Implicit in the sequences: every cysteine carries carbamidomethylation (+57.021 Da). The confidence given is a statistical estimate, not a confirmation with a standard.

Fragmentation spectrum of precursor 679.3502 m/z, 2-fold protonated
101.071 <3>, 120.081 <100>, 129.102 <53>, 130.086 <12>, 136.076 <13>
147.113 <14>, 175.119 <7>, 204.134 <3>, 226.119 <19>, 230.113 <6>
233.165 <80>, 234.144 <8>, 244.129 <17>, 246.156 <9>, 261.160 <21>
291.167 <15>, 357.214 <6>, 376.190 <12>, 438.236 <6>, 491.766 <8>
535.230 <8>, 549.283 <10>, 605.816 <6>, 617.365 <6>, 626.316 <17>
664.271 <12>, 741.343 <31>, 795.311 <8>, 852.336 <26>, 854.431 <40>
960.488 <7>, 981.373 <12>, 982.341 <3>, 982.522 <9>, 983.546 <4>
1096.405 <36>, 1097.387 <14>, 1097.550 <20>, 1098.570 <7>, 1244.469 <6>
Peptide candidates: {"FLDKLN[Deamidated]STFGSK": "almost certain"}
Mods: deamidation on N6; Chemical formula: C62H96N14O20; Precursor error: -4.9 ppm; Intensity explained: 71%; Backbone bonds with an ion: 10 of 11; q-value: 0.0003; Protein's organism: Clostridioides difficile
Fragment matches:
- y1 +K, 147.113
- y2 +S, 234.144
- y3 +G, 291.167
- y4 +F, 438.236
- y6 +ST, 626.316
- y7 +N[Deamidated], 741.343
- y8 +L, 854.431
- y9 +K, 982.522
- y9++, 491.766
- y10 +D, 1097.550
- y10++, 549.283
- y11++ +L, 605.816
- b2 +FL, 261.160
- b3 +D, 376.190
- b5 +KL, 617.365
- y1-H2O, 129.102
- y1-NH3, 130.086
- a2, 233.165
- DK internal, 244.129
- LDK internal, 357.214
- imm. F, 120.081

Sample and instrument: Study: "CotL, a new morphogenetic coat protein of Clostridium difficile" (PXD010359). The analysed material came from Clostridioides difficile 630. Experimental condition: strain: 630; material: spores; extract: total spore proteins, urea 8 M. The proteins had been digested by trypsin. Precursors were fragmented using HCD; instrument: Q Exactive HF.